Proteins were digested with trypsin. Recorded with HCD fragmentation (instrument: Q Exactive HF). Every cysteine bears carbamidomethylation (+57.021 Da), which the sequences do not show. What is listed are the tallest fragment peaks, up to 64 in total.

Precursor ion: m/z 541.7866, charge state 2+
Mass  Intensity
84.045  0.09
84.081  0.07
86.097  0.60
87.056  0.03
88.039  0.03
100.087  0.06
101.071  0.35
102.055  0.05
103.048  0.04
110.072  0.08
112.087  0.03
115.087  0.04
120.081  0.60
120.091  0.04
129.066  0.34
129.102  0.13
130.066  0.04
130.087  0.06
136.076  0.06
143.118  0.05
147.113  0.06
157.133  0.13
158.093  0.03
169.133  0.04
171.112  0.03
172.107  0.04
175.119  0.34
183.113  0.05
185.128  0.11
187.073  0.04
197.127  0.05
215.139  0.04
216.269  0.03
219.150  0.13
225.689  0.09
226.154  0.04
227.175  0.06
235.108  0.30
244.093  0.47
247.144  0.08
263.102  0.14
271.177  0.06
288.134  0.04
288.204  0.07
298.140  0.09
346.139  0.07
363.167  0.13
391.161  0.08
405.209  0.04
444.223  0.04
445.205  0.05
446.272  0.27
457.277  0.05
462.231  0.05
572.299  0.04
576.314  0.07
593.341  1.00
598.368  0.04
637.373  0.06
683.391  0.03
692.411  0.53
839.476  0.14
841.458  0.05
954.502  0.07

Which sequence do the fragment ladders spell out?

A neutral mass of 1081.559 Da follows from the precursor at m/z 541.7866 with charge 2+.

The y-ion series, read from the C-terminus, with a start of 19.018 (water plus a proton):
y1 175.119: +156.101 = R
y2 288.204: +113.085 = L/I
y4 446.272: +158.068 = maybe A + S, or G + T; order not shown
y5 593.341: +147.069 = F
y6 692.411: +99.070 = V
y7 839.476: +147.065 = F
y8 954.502: +115.026 = D
Step from the final y ion to the whole peptide (MH+): 128.06 = maybe Q, or A + G; order not shown

b series, read from the N-terminus, starting from a proton (1.007):
b? 129.066: +128.059 = maybe Q, or A + G; order not shown
b? 244.093: +115.027 = D
b? 391.161: +147.068 = F

Together the steps give [gap 128.059]DFVF[gap 158.068]LR, with each open stretch written as its mass. Any L could be I.

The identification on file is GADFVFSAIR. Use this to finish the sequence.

The gap of 128.059 is GA, calculated 128.059.
The gap of 158.068 is SA, calculated 158.069.
Calculated mass 1081.556 Da; observed 1081.559 Da.

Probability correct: 0.99
Fragment matches: 86.097 (imm L/I); 88.039 (imm D); 101.071 (a2); 112.087 (imm R-NH3); 120.081 (imm F); 129.066 (b2); 157.133 (int AI-CO); 158.093 (y1-NH3); 175.119 (y1); 185.128 (int AI); 187.073 (int AD); 219.150 (int FV-CO); 235.108 (int FS); 244.093 (b3); 247.144 (int FV); 263.102 (int DF); 271.177 (y2-NH3); 288.204 (y2); 363.167 (a4); 391.161 (b4); 446.272 (y4); 576.314 (y5-NH3); 593.341 (y5); 692.411 (y6); 839.476 (y7); 954.502 (y8)